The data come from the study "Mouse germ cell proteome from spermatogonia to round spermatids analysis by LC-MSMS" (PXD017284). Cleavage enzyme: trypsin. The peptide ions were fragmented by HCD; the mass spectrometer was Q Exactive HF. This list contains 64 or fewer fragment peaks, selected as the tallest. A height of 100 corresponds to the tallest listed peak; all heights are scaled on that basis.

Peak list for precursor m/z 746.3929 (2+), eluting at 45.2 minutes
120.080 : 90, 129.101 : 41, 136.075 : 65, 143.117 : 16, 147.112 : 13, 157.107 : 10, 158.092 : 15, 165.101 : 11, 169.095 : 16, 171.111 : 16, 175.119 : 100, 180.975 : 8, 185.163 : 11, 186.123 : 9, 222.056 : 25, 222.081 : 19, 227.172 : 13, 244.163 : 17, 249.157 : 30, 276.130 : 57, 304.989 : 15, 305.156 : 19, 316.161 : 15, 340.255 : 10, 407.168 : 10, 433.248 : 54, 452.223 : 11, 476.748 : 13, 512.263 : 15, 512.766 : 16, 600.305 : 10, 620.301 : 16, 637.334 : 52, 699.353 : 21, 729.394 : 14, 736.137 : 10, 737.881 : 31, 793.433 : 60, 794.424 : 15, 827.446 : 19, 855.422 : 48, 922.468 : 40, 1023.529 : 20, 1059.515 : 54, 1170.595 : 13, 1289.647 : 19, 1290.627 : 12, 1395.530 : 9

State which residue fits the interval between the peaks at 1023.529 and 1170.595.
The observed gap, 147.066, agrees with the residue mass of phenylalanine (F), 147.068.

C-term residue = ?
R, that is, arginine.

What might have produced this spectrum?
1. IYRHEGVPAFFR (99%)

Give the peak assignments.
175.119 is y1; 637.334 is y5; 793.433 is y7; 922.468 is y8; 1059.515 is y9; 433.248 is b3; 699.353 is b5; 855.422 is b7; 476.748 is b8²⁺; 1023.529 is b9; 512.263 is b9²⁺; 1170.595 is b10; 157.107 is y1-H2O; 158.092 is y1-NH3; 305.156 is y2-NH3; 452.223 is y3-NH3; 620.301 is y5-NH3; 249.157 is a2; 827.446 is a7; 737.881 is precursor-NH3²⁺; 169.095 is internal-PA; 316.161 is internal-PAF; 120.080 is F immonium; 136.075 is Y immonium; 512.766 is b9²⁺ iso1

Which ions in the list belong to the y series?
y1, y5, y7, y8 and y9.

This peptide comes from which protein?
ADP/ATP translocase 4 (Slc25a31, Q3V132), residues 272 to 283.

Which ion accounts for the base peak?
At m/z 175.119: y1, corresponding to the last residue (R), charge 1+.

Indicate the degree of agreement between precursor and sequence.
m/z (calc) = 746.3964; error = -4.7 ppm.